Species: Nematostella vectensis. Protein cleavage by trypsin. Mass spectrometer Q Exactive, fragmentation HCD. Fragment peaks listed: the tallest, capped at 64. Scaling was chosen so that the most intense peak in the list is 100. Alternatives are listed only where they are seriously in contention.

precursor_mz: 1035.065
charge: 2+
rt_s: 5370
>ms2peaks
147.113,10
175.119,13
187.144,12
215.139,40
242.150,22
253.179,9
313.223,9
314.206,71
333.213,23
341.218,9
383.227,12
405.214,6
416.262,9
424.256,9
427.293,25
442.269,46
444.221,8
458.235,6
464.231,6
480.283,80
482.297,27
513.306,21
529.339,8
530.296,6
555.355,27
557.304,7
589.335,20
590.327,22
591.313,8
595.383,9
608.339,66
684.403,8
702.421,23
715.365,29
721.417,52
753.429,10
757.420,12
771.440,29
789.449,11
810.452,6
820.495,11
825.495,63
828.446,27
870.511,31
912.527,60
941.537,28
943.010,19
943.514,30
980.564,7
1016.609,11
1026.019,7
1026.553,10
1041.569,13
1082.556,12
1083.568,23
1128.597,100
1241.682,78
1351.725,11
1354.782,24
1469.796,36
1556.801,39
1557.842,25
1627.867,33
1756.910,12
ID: ALKEASDIISESPQALQLR, 99%
Modified residues: none | Chemical formula: C89H153N25O31 | Theoretical neutral mass: 2068.1164 Da | Matched intensity: 50% | Protein: Band 7 domain-containing protein (NEMVEDRAFT_v1g98373, A7RZ14) | Position in protein: 205-223 | Species: Nematostella vectensis | Stretches of unproven order: A1-L2, P13-A15, Q17-L18
Marked peaks: 175.12 -> y1 +R; 416.26 -> y3 +QL; 529.34 -> y4 +L; 825.50 -> y7 +PQA; 912.53 -> y8 +S; 1041.57 -> y9 +E; 1128.60 -> y10 +S; 1241.68 -> y11 +I; 1354.78 -> y12 +I; 1469.80 -> y13 +D; 1627.87 -> y15 +AS; 1756.91 -> y16 +E; 943.01 -> y17^2 +K; 313.22 -> b3 +ALK; 442.27 -> b4 +E; 513.31 -> b5 +A; 715.37 -> b7 +SD; 828.45 -> b8 +I; 941.54 -> b9 +I; 424.26 -> b4-18; 1026.55 -> prec-17^2; 242.15 -> LQ internal; 314.21 -> IIS internal; 943.51 -> y17^2 13C